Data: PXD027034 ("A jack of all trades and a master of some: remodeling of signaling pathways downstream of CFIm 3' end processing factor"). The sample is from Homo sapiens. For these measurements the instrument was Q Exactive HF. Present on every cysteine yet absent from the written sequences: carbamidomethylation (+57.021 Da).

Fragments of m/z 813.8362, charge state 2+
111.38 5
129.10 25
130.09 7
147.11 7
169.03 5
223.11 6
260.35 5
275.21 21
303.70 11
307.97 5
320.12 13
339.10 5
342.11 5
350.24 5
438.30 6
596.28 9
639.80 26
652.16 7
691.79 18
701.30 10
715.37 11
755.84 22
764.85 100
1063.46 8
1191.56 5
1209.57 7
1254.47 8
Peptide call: no reliable match